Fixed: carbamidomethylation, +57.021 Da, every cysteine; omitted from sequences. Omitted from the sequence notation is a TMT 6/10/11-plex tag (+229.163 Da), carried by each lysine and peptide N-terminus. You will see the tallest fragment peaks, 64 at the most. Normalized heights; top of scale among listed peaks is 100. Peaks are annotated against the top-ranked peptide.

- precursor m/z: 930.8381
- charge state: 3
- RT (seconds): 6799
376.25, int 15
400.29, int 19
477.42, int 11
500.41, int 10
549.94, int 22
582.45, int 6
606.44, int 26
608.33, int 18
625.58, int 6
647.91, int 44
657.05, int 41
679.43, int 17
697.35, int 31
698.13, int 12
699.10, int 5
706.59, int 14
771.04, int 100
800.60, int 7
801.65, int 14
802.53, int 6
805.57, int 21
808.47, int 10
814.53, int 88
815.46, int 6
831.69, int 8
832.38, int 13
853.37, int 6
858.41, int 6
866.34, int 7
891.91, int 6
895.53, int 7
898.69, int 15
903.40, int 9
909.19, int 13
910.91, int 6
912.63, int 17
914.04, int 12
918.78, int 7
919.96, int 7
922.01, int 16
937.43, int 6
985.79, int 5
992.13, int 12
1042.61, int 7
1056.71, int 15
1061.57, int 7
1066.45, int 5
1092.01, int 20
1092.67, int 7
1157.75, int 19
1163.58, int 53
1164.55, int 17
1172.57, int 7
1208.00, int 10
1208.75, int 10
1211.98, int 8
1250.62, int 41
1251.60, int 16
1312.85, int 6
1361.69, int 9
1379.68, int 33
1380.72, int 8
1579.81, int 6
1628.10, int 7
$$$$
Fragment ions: 376.25 is y1, 477.42 is y2, 608.33 is y3, 679.43 is y4, 808.47 is y5, 937.43 is y6, 1066.45 is y7, 1163.58 is y8, 582.45 is y8++, 1250.62 is y9, 1379.68 is y10, 1579.81 is y12, 400.29 is b3++, 500.41 is b5++, 549.94 is b6++, 606.44 is b7++, 1312.85 is b8, 657.05 is b8++, 706.59 is b9++, 771.04 is b10++, 1628.10 is b11, 814.53 is b11++, 992.13 is b14++, 1056.71 is b15++, 1092.01 is b16++, 1157.75 is b17++, 1208.00 is b18++, 1361.69 is y10-H2O, 697.35 is b9-H2O++, 805.57 is b11-H2O++, 1164.55 is y8 13C, 1251.60 is y9 13C, 1380.72 is y10 13C
Top hit: KPDAEVLTVESPEEEAMTK
Probability: 99%
Molecular formula: C113[13C]12H207N24[15N]3O41S
Monoisotopic mass: 2789.4977 Da
Precursor error: -1.9 ppm
Intensity explained: 71%
Bond coverage: 15 of 18
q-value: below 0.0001
From protein: Protein AHNAK2 (AHNAK2, Q8IVF2)
Protein's organism: Homo sapiens
Precursor neutral mass: 2789.492 Da

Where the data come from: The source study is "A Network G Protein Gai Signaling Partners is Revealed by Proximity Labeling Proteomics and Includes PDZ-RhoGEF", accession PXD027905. Sampled organism(s): Homo sapiens. Proteolytic enzyme: trypsin. Instrument used: Orbitrap Fusion. Fragmentation used: CID. MS2 resolution: low (0.5 m/z tolerance).